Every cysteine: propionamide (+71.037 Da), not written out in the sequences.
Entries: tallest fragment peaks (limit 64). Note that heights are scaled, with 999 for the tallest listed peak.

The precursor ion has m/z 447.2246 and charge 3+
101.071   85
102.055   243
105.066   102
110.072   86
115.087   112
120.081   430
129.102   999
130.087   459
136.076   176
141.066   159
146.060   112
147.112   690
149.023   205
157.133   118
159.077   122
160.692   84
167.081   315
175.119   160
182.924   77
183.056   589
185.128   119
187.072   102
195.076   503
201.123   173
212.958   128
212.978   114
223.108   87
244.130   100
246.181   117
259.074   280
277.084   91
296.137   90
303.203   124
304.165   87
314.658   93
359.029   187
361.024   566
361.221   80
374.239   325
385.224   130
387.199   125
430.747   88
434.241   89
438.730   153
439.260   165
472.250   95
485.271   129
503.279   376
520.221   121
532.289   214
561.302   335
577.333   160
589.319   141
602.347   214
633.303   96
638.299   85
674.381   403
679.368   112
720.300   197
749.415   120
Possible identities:
  EM[Oxidation]ADKFVEAGVK (high, 99%)
Mods: oxidation on M2
Molecular formula: C58H94N14O20S
Theoretical neutral mass: 1338.6490 Da
Share of listed intensity explained: 43%
Bond coverage: 9 of 11
Source protein: Serine/threonine-protein phosphatase CPPED1 (CPPED1, Q58DC0)
Species: Bos taurus
Marked peaks:
101.071   85 "?"
102.055   243 "a1"
105.066   102 "?"
110.072   86 "?"
115.087   112 "?"
120.081   430 "imm. F"
129.102   999 "y1-H2O"
130.087   459 "y1-NH3"
136.076   176 "?"
141.066   159 "?"
146.060   112 "?"
147.112   690 "y1"
149.023   205 "?"
157.133   118 "?"
159.077   122 "?"
160.692   84 "?"
167.081   315 "?"
175.119   160 "?"
182.924   77 "?"
183.056   589 "?"
185.128   119 "?"
187.072   102 "?"
195.076   503 "?"
201.123   173 "?"
212.958   128 "?"
212.978   114 "?"
223.108   87 "?"
244.130   100 "?"
246.181   117 "y2"
259.074   280 "b2-H2O"
277.084   91 "b2"
296.137   90 "?"
303.203   124 "y3"
304.165   87 "?"
314.658   93 "?"
359.029   187 "?"
361.024   566 "?"
361.221   80 "?"
374.239   325 "y4"
385.224   130 "?"
387.199   125 "?"
430.747   88 "y8-NH3++"
434.241   89 "?"
438.730   153 "?"
439.260   165 "y8++"
472.250   95 "?"
485.271   129 "y5-H2O"
503.279   376 "y5"
520.221   121 "?"
532.289   214 "y10++"
561.302   335 "?"
577.333   160 "?"
589.319   141 "?"
602.347   214 "y6"
633.303   96 "?"
638.299   85 "?"
674.381   403 "?"
679.368   112 "?"
720.300   197 "b6-H2O"
749.415   120 "y7"

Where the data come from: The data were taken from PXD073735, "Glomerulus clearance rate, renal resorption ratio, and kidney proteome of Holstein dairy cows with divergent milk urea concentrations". Sampled organism(s): Bos taurus. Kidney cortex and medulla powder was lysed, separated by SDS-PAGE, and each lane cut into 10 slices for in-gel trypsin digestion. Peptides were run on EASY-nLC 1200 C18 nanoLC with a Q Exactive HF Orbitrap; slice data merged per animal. Digestion enzyme: trypsin. The experiment used Q Exactive HF as its mass spectrometer.